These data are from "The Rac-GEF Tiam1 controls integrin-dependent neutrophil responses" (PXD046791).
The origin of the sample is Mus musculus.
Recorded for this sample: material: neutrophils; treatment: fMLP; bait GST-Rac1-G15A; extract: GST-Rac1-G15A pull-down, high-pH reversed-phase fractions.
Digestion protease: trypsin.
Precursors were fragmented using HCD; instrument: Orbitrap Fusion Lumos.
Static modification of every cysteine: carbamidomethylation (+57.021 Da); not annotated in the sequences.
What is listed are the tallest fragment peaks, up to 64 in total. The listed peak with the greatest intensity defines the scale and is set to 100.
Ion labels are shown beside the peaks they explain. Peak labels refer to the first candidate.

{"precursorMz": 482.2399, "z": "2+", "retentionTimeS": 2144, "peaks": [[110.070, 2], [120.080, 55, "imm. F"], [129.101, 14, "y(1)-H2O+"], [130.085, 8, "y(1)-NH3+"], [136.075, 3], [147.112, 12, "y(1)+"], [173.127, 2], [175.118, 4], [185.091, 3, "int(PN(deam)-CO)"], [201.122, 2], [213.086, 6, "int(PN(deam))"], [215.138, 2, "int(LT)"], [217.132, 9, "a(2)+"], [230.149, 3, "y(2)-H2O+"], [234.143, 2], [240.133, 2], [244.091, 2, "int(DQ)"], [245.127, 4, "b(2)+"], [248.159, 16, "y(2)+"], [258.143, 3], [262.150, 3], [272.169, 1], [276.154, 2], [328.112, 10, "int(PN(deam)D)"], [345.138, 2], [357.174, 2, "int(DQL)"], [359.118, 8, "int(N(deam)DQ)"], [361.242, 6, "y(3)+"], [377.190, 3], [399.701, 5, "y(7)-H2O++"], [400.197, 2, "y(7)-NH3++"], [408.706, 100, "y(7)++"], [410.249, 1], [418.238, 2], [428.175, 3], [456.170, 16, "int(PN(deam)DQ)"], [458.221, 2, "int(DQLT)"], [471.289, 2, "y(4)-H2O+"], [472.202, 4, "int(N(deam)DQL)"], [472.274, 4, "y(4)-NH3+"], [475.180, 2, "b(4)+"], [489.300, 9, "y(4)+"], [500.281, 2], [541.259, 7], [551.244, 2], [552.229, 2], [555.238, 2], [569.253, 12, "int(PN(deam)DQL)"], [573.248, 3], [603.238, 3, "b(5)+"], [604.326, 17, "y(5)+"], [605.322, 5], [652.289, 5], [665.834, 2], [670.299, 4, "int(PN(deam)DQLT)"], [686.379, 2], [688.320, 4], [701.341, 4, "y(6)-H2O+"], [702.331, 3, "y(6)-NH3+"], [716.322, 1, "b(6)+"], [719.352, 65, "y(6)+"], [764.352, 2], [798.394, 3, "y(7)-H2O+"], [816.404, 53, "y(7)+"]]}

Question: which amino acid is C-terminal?
Lysine, written K.

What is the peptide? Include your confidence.
FPN(deam)DQLTK 0.99

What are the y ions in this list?
y1, y2, y3, y4, y5, y6 and y7.

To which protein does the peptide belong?
Myeloperoxidase (Mpo, P11247), residues 211 to 218.

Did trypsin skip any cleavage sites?
None.